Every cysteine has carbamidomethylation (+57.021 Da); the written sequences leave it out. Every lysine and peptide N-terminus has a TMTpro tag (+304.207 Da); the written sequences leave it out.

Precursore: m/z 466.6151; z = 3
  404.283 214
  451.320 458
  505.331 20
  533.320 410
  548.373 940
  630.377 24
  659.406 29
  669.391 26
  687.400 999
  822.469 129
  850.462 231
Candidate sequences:
  VEPGYPK (firm, 99%)
PTMs: only the fixed ones | Elemental formula: C53[13C]14H106N10[15N]4O17 | Calculated monoisotopic mass: 1396.8211 Da | Precursor mass error: +1.7 ppm | Intensity explained: 100% | Bonds covered: 6 of 6 | Protein: Matrix metalloproteinase-14 (MMP14, P50281) | Protein's organism: Homo sapiens | Precursor neutral mass: 1396.823 Da | Order not fixed by the main ion series: none
Peak identities: 451.320: y1, 548.373: y2, 404.283: b1, 533.320: b2, 630.377: b3, 687.400: b4, 850.462: b5, 669.391: b4-H2O, 505.331: a2, 659.406: a4, 822.469: a5

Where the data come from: The sample material stems from Homo sapiens. The sample: run type: fraction series; extract: whole proteome (no phospho-enrichment); tmt channels: vehicle (DMSO) or ALK inhibitor (AL1), monoculture or coculture with fibroblasts, 4 replicates each; fraction: 14. The sample was digested using trypsin. Data were collected on Q Exactive.